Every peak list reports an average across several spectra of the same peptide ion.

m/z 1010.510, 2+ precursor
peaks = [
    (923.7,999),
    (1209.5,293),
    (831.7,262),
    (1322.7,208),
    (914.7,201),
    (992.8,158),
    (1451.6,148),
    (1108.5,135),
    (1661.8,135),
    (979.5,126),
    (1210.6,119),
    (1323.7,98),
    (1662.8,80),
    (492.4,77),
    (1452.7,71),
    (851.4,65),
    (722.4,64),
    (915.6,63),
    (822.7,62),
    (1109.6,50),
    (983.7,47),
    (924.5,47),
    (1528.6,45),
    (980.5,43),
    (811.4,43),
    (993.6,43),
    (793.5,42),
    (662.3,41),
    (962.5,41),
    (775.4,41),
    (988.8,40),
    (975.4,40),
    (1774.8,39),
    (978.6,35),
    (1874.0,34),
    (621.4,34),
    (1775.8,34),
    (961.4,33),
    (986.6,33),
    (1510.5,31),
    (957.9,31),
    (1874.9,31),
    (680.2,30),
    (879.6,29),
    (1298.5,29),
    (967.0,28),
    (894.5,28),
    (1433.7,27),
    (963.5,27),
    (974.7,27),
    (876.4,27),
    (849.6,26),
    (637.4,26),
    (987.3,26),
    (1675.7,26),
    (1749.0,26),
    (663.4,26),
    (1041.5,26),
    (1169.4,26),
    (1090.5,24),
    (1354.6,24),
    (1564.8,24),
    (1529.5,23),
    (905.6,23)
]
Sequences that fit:
1) SSPSPIELTEQETEFVVK 0.99
Formula: C89H142N20O33
Explained intensity: 80%
Cleavages seen: 16 of 17
From protein: Probable coatomer subunit gamma (sec21, P87140)
Residues: 664-681
Organism: Schizosaccharomyces pombe
Order taken from the database: P3-S4
Annotation: y(4) 492.4, y(5) 621.4, b(7)-H2O 680.2, y(6) 722.4, b(8)-H2O 793.5, b(8) 811.4, y(14)++ 831.7, y(7) 851.4, b(9)-H2O 894.5, y(16)-H2O++ 914.7, y(16)++ 923.7, y(8)-H2O 961.4, y(8)-NH3 962.5, y(8)-NH3 isotope 963.5, y(17)++ 967.0, y(8) 979.5, y(8) isotope 980.5, b(10) 1041.5, y(9)-H2O 1090.5, y(9) 1108.5, y(9) isotope 1109.6, b(11) 1169.4, y(10) 1209.5, y(10) isotope 1210.6, b(12) 1298.5, y(11) 1322.7, y(11) isotope 1323.7, y(12)-H2O 1433.7, y(12) 1451.6, y(12) isotope 1452.7, b(14) 1528.6, b(14) isotope 1529.5, y(13) 1564.8, y(14) 1661.8, y(14) isotope 1662.8, b(15) 1675.7, b(16) 1774.8, b(16) isotope 1775.8, b(17) 1874.0, b(17) isotope 1874.9

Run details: Taxon: Schizosaccharomyces pombe. Acquired with CID fragmentation. MS2 resolution: low (0.5 m/z tolerance).